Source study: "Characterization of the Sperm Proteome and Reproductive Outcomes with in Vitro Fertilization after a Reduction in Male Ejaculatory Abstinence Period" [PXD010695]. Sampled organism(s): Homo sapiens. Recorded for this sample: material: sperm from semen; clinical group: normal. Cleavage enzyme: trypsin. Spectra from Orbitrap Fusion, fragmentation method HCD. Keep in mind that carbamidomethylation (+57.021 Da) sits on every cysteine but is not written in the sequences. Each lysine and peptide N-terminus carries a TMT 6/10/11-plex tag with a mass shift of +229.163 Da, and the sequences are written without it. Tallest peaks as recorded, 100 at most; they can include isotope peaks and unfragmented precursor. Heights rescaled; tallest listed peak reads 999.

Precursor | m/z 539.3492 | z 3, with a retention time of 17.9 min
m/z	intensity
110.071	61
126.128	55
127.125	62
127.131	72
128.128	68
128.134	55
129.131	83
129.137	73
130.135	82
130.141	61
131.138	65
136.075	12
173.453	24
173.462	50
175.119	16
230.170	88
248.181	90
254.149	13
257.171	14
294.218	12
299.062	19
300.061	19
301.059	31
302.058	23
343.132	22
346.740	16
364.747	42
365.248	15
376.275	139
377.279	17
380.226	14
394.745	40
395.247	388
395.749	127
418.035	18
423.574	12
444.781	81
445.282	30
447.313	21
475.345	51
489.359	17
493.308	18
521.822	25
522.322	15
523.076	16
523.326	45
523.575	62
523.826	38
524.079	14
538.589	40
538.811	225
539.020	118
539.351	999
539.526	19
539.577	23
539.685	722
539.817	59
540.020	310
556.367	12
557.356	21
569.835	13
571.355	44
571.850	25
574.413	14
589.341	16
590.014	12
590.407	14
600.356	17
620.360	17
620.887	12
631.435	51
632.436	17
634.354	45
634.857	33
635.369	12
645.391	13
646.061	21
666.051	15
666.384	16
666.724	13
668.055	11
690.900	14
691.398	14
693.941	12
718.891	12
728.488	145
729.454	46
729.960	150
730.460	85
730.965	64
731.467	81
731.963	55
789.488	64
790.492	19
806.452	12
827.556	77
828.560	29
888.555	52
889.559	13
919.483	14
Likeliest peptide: KSDVPGVVK
Estimated confidence: 0.99
PTMs: only the fixed ones | Monoisotopic mass: 1615.0277 Da | Bonds covered: 7 of 8 | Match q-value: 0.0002 | Protein match: Isoform 2 of 5'-AMP-activated protein kinase catalytic subunit alpha-1 (PRKAA1, Q13131-2) | Protein positions: 122-130
Ion assignments:
- reporter ion, 126.13
- reporter ion, 127.13
- reporter ion, 127.13
- reporter ion, 128.13
- reporter ion, 128.13
- reporter ion, 129.13
- reporter ion, 129.14
- reporter ion, 130.14
- reporter ion, 130.14
- reporter ion, 131.14
- intact tag, 230.17
- internal-VPG, 254.15
- b1^2+, 294.22
- y5^2+, 364.75
- y5^2+ iso1, 365.25
- y1, 376.28
- y1 iso1, 377.28
- b3^2+, 395.25
- b3^2+ iso1, 395.75
- b4^2+, 444.78
- b4^2+ iso1, 445.28
- y2, 475.35
- b5^2+, 493.31
- b6^2+, 521.82
- b6^2+ iso1, 522.32
- prec^3+, 539.35
- prec^3+ iso1, 539.69
- prec^3+ iso2, 540.02
- b7^2+, 571.36
- y3, 574.41
- b8^2+, 620.89
- y4, 631.44
- y4 iso1, 632.44
- y5, 728.49
- b3, 789.49
- b3 iso1, 790.49
- y6, 827.56
- y6 iso1, 828.56
- b4, 888.56
- b4 iso1, 889.56